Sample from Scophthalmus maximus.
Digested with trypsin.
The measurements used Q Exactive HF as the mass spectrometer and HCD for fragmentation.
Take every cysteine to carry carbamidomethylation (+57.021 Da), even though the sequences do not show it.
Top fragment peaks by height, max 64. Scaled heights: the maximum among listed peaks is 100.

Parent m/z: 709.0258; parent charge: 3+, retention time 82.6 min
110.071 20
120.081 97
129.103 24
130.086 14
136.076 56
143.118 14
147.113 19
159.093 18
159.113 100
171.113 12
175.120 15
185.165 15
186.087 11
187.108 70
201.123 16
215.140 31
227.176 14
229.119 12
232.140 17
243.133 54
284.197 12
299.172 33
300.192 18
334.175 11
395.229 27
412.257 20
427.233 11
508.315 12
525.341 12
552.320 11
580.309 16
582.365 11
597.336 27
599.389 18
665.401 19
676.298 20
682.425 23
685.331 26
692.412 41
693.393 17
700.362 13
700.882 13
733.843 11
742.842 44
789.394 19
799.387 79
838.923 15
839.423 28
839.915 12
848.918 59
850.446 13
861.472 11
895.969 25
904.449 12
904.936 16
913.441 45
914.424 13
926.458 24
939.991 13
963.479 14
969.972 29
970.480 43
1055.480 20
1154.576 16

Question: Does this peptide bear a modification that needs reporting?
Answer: None to report.

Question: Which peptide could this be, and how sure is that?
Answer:
1. SVLEVLDNTVEHLWEEGR - 99%

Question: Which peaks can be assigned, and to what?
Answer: imm(H) = 110.071, imm(W) = 159.093, a2 = 159.113, y1 = 175.120, b2 = 187.108, internal TV = 201.123, internal LE-CO = 215.140, internal EV = 229.119, y2 = 232.140, internal LE = 243.133, b3 = 300.192, y5 = 676.298, y11++ = 685.331, y12-H2O++ = 733.843, y12++ = 742.842, y6 = 789.394, y13++ = 799.387, y14-H2O++ = 839.915, y14++ = 848.918, y15-NH3++ = 904.936, y15++ = 913.441, y7 = 926.458, y16++ = 969.972, y16++ isotope = 970.480, y8 = 1055.480, y9 = 1154.576

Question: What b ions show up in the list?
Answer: b2 and b3.